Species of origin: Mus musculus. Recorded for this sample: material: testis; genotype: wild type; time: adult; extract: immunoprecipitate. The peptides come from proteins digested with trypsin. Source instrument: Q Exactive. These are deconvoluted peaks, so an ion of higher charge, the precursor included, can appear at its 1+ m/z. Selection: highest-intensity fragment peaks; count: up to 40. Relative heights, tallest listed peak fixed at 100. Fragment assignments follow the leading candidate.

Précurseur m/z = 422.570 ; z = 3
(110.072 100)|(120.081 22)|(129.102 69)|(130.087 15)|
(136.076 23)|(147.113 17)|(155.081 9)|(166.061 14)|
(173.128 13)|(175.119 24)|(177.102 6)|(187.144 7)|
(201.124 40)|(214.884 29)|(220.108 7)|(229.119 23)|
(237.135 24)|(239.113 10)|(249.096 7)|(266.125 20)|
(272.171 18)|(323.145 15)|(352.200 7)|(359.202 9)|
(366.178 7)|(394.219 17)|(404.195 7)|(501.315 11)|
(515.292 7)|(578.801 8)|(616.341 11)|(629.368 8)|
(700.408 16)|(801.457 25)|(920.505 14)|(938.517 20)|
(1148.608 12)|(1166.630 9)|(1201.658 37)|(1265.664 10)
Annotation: 110.072 imm(H); 175.119 y1; 201.124 a2; 229.119 b2; 237.135 int VH; 239.113 int HT; 272.171 y2; 366.178 int EVH; 501.315 y4; 629.368 y5; 700.408 y6; 801.457 y7; 920.505 y8-18; 938.517 y8; 1148.608 y10-18; 1166.630 y10
First choice: VEVHTAQTKPR (high, 99%)
Modified residues: none
Calculated mass: 1264.6888 Da
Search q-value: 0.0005
Neutral mass: 1264.688 Da
Cleavage: one end was not made by the enzyme